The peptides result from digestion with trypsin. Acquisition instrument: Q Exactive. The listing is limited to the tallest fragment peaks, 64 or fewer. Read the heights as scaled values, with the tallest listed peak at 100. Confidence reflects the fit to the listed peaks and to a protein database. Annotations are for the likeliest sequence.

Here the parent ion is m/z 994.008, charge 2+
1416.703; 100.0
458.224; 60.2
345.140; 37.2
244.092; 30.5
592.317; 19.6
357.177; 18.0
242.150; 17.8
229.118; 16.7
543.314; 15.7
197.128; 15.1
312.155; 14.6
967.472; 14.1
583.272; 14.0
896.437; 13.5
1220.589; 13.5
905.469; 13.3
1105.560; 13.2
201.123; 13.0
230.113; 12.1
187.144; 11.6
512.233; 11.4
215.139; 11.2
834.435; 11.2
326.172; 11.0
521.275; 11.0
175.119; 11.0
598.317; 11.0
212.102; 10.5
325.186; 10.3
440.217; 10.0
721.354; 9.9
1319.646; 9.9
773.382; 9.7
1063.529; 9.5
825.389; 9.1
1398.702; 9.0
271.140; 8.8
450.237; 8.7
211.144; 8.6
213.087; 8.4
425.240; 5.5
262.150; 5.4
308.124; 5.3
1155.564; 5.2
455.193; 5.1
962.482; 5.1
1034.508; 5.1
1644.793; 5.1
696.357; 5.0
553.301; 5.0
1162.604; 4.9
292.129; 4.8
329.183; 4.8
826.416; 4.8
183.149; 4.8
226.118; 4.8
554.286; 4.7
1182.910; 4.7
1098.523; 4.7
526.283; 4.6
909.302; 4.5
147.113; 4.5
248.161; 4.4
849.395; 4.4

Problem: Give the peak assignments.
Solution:
y14	1416.70
b4	458.22
int. TQD	345.14
int. QD	244.09
y6	592.32
int. QDL	357.18
int. DL	229.12
b2-H2O	197.13
int. PVD	312.16
int. PVDAEA	583.27
y12	1220.59
y9	905.47
y11	1105.56
int. DL-CO	201.12
int. TQ	230.11
a2	187.14
int. PVDAE	512.23
b2	215.14
y8	834.44
b3-NH3	326.17
y5	521.28
int. TQ-H2O	212.10
b3-H2O	325.19
b4-H2O	440.22
y7	721.35
y13	1319.65
y14-H2O	1398.70
y4	450.24
int. LP	211.14
int. DLPV	425.24
y10	1034.51
y16	1644.79
b5-H2O	553.30
int. LP-CO	183.15
b5-NH3	554.29
y1	147.11
y2	248.16

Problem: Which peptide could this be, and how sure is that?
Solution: LTQDLPVDAEALEAAMATK - 99%

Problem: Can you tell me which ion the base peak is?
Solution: At m/z 1416.703 the ion is y14, which denotes the last 14 residues (PVDAEALEAAMATK), charge 1+.

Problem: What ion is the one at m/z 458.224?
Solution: At m/z 458.224 the ion is b4, which denotes the first 4 residues (LTQD), charge 1+.